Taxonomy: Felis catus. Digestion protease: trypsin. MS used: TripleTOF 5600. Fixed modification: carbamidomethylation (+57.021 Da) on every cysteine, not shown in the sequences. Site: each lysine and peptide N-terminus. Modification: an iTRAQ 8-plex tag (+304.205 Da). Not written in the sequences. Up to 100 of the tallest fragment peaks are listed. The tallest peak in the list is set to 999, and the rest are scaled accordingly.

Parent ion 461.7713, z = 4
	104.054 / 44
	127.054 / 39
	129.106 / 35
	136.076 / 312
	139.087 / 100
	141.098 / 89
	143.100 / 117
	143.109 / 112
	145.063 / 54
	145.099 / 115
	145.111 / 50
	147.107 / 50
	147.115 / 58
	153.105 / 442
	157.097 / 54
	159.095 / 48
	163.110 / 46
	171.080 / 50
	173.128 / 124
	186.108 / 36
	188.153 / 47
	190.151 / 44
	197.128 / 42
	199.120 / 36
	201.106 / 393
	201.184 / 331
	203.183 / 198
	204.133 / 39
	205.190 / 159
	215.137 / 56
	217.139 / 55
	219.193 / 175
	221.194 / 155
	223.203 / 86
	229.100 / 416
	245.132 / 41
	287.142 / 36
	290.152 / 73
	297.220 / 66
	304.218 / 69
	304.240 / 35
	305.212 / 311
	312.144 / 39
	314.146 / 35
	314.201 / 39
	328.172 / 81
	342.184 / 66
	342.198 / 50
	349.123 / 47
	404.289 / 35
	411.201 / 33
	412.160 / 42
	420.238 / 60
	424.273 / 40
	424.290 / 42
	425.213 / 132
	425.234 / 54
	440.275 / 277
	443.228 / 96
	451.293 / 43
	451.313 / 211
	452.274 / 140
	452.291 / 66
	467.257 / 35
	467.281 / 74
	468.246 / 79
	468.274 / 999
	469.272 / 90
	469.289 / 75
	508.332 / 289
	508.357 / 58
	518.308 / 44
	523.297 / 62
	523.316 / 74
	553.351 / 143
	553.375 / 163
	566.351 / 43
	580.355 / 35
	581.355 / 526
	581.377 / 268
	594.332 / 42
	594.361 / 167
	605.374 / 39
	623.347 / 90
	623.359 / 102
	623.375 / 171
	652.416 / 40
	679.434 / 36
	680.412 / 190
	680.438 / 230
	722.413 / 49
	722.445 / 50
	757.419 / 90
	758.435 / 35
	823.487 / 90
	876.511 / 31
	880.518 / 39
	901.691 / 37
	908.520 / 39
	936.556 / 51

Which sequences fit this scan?
1. YIVPMITVDGK | 99%

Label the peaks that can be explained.
104.054 = immonium M, 136.076 = immonium Y, 305.212 = tag ion, 342.184 = int. PMI, 440.275 = a1, 443.228 = int. PMIT, 451.313 = y1, 468.274 = b1, 508.332 = y2, 553.375 = a2, 581.355 = b2, 623.359 = y3, 680.438 = b3, 722.445 = y4, 823.487 = y5, 880.518 = a5, 908.520 = b5, 936.556 = y6

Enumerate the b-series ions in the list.
b1, b2, b3 and b5.

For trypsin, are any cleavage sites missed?
None present.